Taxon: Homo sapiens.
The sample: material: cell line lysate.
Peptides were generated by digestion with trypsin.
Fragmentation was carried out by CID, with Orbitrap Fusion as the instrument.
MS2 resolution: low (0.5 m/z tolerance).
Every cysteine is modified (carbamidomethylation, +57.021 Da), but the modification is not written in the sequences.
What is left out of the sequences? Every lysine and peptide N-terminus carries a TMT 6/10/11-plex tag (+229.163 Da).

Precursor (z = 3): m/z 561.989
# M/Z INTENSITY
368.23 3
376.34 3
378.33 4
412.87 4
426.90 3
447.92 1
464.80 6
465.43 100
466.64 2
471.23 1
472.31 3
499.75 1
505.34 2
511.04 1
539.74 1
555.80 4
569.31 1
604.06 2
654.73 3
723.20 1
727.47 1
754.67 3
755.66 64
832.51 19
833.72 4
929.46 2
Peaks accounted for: 376.34 (y1 +K) | 505.34 (y2 +E) | 368.23 (y4 2+ +T(-h2o)F) | 832.51 (y5 +P) | 465.43 (y6 2+ +P) | 472.31 (b2 +EL) | 426.90 (b5 2+ +PWP)
Putative peptide: ELPWPPT(-h2o)FEK
Estimated confidence: fairly high, 85%
Calculated mass: 1682.9438 Da
Matched intensity: 55%
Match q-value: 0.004
From protein: Dipeptidyl peptidase 3 (DPP3, Q9NY33)
Organism: Homo sapiens
Measured neutral mass: 1682.945 Da
Residues the ladder does not order: E1-L2, P3-W4, T7-F8